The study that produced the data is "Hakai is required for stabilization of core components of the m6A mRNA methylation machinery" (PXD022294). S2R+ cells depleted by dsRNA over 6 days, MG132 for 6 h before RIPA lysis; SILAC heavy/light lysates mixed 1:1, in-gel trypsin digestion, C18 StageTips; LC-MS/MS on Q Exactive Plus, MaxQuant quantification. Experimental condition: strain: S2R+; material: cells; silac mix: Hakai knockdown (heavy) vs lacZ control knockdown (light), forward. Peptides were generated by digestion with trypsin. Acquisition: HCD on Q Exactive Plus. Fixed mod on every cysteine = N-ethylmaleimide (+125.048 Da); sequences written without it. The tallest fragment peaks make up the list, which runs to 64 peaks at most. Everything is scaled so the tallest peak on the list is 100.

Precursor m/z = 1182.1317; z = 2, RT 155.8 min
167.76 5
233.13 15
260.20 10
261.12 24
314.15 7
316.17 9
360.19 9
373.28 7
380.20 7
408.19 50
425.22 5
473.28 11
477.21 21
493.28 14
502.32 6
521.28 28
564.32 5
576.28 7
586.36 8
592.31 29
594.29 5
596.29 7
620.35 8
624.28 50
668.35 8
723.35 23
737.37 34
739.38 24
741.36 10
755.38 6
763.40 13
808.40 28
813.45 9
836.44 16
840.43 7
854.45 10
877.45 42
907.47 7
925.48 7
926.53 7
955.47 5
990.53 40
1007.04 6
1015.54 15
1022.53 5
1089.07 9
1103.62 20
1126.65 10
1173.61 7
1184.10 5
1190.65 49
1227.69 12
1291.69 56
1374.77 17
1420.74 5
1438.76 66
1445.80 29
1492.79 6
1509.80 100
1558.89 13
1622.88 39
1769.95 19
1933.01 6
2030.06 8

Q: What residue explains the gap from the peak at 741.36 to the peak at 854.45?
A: Here the gap is 113.09, a match for leucine or isoleucine (L/I) with its residue mass of 113.08.

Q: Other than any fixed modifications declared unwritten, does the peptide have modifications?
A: Yes, it bears oxidation on M16.

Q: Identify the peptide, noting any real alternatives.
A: VSFPYFIAFTSLLNNM(+15.99)ELIK [fairly high, 90%]

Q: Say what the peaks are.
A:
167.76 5 none
233.13 15 internal-PY-CO
260.20 10 y2
261.12 24 internal-PY
314.15 7 none
316.17 9 b3-H2O
360.19 9 none
373.28 7 y3
380.20 7 none
408.19 50 internal-FPY
425.22 5 none
473.28 11 none
477.21 21 none
493.28 14 none
502.32 6 y4
521.28 28 internal-PYFI
564.32 5 none
576.28 7 b5-H2O
586.36 8 none
592.31 29 internal-PYFIA
594.29 5 b5
596.29 7 none
620.35 8 none
624.28 50 none
668.35 8 none
723.35 23 b6-H2O
737.37 34 none
739.38 24 internal-PYFIAF
741.36 10 b6
755.38 6 none
763.40 13 y6
808.40 28 none
813.45 9 y7-CH4SO
836.44 16 b7-H2O
840.43 7 none
854.45 10 b7
877.45 42 y7
907.47 7 b8-H2O
925.48 7 b8
926.53 7 y8-CH4SO
955.47 5 none
990.53 40 y8
1007.04 6 none
1015.54 15 y17²⁺
1022.53 5 none
1089.07 9 y18²⁺
1103.62 20 y9
1126.65 10 y10-CH4SO
1173.61 7 none
1184.10 5 none
1190.65 49 y10
1227.69 12 y11-CH4SO
1291.69 56 y11
1374.77 17 y12-CH4SO
1420.74 5 y12-H2O
1438.76 66 y12
1445.80 29 y13-CH4SO
1492.79 6 none
1509.80 100 y13
1558.89 13 y14-CH4SO
1622.88 39 y14
1769.95 19 y15
1933.01 6 y16
2030.06 8 y17

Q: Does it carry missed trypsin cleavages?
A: None present.